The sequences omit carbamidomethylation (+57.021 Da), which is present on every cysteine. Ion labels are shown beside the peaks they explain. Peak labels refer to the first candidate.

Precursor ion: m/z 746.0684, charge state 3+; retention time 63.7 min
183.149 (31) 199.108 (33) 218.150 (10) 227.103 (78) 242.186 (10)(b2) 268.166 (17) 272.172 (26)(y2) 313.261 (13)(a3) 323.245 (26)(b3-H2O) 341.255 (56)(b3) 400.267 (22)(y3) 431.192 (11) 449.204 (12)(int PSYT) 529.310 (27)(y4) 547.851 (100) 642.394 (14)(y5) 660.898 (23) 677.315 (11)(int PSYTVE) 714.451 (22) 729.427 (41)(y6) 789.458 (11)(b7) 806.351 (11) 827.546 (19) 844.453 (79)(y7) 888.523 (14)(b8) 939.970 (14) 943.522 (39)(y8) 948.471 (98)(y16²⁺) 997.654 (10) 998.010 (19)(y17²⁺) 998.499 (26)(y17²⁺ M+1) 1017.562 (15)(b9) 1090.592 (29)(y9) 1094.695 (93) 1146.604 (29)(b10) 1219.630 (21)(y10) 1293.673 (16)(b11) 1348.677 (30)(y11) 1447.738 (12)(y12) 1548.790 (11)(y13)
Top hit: KLVPSYTVEEFVDSLEKPR
Assignment confidence: 0.99
PTMs: none
Elemental formula: C102H162N24O32
Monoisotopic mass: 2235.1787 Da
Matched intensity: 60%
Cleavages seen: 14 of 18
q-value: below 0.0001
Residues whose order the peaks leave open: K1-L2, P4-Y6, P18-R19

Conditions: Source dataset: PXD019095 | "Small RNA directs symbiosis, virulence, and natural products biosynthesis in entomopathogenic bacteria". Organism(s): Photorhabdus laumondii. Protease used: trypsin. The experiment used Q Exactive as its mass spectrometer.